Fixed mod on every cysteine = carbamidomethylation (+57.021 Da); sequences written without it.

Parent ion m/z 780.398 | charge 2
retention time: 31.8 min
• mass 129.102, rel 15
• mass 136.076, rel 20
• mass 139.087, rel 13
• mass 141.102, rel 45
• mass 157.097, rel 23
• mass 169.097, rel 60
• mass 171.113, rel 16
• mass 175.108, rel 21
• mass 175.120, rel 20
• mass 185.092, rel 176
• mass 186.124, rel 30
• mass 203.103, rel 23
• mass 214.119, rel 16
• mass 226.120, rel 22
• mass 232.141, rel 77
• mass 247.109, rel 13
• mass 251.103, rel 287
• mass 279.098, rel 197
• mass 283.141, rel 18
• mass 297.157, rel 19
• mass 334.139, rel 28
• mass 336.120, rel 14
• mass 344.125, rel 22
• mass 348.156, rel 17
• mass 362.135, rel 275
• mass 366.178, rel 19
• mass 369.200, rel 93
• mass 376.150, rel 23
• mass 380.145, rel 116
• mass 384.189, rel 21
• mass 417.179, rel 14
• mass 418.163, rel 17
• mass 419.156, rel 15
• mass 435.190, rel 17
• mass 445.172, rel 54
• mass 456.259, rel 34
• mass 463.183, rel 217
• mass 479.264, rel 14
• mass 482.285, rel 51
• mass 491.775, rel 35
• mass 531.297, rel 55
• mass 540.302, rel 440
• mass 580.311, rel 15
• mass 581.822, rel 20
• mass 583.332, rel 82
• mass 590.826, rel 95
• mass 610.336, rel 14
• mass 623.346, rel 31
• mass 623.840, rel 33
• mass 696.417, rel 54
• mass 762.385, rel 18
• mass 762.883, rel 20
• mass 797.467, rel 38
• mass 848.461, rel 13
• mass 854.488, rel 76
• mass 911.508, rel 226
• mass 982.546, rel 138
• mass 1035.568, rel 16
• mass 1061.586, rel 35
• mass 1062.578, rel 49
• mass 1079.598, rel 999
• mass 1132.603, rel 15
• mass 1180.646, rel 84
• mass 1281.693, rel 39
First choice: DYTTPAGGTLTLHGR
ID confidence: almost certain, 99%
Could also be: none found
Modifications: none | Calculated mass: 1558.7740 Da | Share of listed intensity explained: 88% | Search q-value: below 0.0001 | Protein match: Malate synthase G (glcB, A0AAW3NCS4) | Order not fixed by the main ion series: D1-Y2
Assigned peaks:
m/z 136.076: imm. Y
m/z 141.102: internal PA-CO
m/z 169.097: internal PA
m/z 175.108: internal TT-CO
m/z 175.120: y1
m/z 185.092: internal TT-H2O
m/z 203.103: internal TT
m/z 226.120: internal PAG
m/z 232.141: y2
m/z 251.103: a2
m/z 279.098: b2
m/z 283.141: internal PAGG
m/z 362.135: b3-H2O
m/z 369.200: y3
m/z 380.145: b3
m/z 384.189: internal PAGGT
m/z 456.259: y9²⁺
m/z 463.183: b4-H2O
m/z 482.285: y4
m/z 491.775: y10²⁺
m/z 531.297: y11-H2O²⁺
m/z 540.302: y11²⁺
m/z 581.822: y12-H2O²⁺
m/z 583.332: y5
m/z 590.826: y12²⁺
m/z 696.417: y6
m/z 797.467: y7
m/z 854.488: y8
m/z 911.508: y9
m/z 982.546: y10
m/z 1061.586: y11-H2O
m/z 1062.578: y11-NH3
m/z 1079.598: y11
m/z 1180.646: y12
m/z 1281.693: y13

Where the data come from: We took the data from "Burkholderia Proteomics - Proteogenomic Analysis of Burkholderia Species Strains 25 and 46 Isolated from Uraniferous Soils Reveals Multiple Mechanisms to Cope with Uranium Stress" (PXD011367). Material from Burkholderia sp. H5.7(2011) was analysed. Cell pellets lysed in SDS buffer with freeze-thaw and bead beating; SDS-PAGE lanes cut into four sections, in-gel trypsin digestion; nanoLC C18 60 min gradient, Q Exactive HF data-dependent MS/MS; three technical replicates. Peptides were generated by digestion with trypsin.